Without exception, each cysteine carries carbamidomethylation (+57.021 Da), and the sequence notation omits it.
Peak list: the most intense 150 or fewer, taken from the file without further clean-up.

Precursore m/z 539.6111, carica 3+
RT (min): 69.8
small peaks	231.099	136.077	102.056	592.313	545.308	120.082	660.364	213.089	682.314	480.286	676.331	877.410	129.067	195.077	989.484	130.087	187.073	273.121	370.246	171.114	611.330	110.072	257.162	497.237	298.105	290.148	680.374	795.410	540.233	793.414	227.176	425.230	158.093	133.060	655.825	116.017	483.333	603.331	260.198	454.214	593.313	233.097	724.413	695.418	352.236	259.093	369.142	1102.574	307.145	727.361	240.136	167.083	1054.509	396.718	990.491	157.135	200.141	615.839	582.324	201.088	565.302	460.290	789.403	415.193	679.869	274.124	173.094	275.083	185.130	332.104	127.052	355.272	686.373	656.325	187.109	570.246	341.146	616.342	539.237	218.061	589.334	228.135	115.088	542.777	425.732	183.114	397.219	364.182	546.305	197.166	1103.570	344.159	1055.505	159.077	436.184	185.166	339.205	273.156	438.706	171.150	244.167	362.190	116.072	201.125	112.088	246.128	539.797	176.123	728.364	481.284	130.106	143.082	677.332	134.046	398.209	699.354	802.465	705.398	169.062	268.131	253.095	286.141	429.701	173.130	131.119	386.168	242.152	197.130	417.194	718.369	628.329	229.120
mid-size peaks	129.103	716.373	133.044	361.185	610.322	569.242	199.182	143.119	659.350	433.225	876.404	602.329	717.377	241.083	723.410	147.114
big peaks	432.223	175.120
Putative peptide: Q[+0.9840]EGAKLLCGGGIAADR [high]
Modified residues: deamidation on Q1
Chemical formula: C66H113N21O24S
Monoisotopic mass: 1615.7988 Da
Mass error: +7.8 ppm
Explained intensity: 63%
Bond coverage: 13 of 15
Taxon: Homo sapiens
Precursor neutral mass: 1615.811 Da
Residues the ladder does not order: Q1-E2, G3-A4
What each peak is: 102.056 (a1), 112.088 (imm(R-NH3)), 115.088 (AA-CO internal), 129.067 (GA internal), 133.044 (imm(C(cam))), 134.046 (imm(C(cam)) iso1), 143.082 (AA internal), 143.119 (GI-CO internal), 157.135 (IA-CO internal), 158.093 (y1-NH3), 159.077 (EG-CO internal), 169.062 (EG-H2O internal), 171.114 (GI internal), 175.120 (y1), 176.123 (y1 iso1), 185.130 (IA internal), 187.073 (EG internal), 199.182 (LL-CO internal), 200.141 (AK internal), 218.061 (CG internal), 227.176 (LL internal), 228.135 (GGI internal), 231.099 (a2), 241.083 (b2-H2O), 242.152 (GIA internal), 246.128 (LC-CO internal), 257.162 (GAK internal), 259.093 (b2), 273.121 (y2-NH3), 273.156 (y5^2), 274.124 (LC internal), 275.083 (CGG internal), 290.148 (y2), 298.105 (b3-H2O), 332.104 (CGGG internal), 344.159 (y3-NH3), 355.272 (KLL internal), 361.185 (y3), 362.190 (y3 iso1), 369.142 (b4-H2O), 370.246 (GAKL internal), 415.193 (y4-NH3), 429.701 (y9-H2O^2), 432.223 (y4), 433.225 (y4 iso1), 438.706 (y9^2), 497.237 (b5-H2O), 545.308 (y5), 602.329 (y6), 603.331 (y6 iso1), 610.322 (b6-H2O), 611.330 (b6-H2O iso1), 615.839 (y12^2), 616.342 (y12^2 iso1), 628.329 (b6), 655.825 (b14-NH3^2), 656.325 (b14-NH3^2 iso1), 659.350 (y7), 679.869 (y14^2), 680.374 (y14^2 iso1), 716.373 (y8), 717.377 (y8 iso1), 723.410 (b7-H2O), 724.413 (b7-H2O iso1), 876.404 (y9), 877.410 (y9 iso1), 989.484 (y10), 990.491 (y10 iso1), 1054.509 (b11-H2O), 1055.505 (b11-H2O iso1), 1102.574 (y11), 1103.570 (y11 iso1)

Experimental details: Organism: Homo sapiens. The sample: method: Q Exactive, LC-MS/MS. Protein cleavage by trypsin. Fragmented using HCD.